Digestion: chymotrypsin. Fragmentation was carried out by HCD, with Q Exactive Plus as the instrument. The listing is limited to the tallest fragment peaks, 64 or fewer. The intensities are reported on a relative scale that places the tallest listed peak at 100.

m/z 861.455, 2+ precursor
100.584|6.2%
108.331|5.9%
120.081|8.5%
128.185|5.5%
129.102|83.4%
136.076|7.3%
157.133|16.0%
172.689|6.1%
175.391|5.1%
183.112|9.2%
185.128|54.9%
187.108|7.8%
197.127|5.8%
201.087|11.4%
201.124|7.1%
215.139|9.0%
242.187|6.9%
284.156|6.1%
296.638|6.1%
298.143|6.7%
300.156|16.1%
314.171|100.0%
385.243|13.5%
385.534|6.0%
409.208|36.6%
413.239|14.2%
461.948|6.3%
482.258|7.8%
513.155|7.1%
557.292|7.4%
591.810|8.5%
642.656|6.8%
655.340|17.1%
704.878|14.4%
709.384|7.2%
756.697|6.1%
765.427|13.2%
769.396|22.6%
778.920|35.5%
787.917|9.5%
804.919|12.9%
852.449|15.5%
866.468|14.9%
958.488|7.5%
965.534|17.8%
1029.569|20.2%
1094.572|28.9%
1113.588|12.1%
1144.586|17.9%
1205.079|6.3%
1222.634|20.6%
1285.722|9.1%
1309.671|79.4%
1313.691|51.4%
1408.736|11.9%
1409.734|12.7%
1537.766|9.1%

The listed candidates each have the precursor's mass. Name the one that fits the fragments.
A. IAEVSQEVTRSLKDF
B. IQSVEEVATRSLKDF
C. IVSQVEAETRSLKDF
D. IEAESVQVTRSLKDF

A. Matches (b and y ions) = 20 for A, 8 for B, 8 for C and 12 for D.

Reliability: 99%
Peak assignments:
immonium F: 120.081
a2: 157.133
internal VT-H2O: 183.112
b2: 185.128
internal VS: 187.108
internal AE: 201.087
internal VT: 201.124
internal LK: 242.187
internal AEV: 300.156
b3: 314.171
a4: 385.243
y3: 409.208
b4: 413.239
b5-H2O: 482.258
b10^2: 557.292
b11-H2O^2: 591.810
y11^2: 655.340
y12^2: 704.878
y6: 765.427
y13^2: 769.396
b14^2: 778.920
y14^2: 804.919
precursor-H2O^2: 852.449
y7: 866.468
y8: 965.534
y9: 1094.572
b10: 1113.588
y10: 1222.634
y11: 1309.671
b12: 1313.691
y12: 1408.736
y12 M+1: 1409.734
y13: 1537.766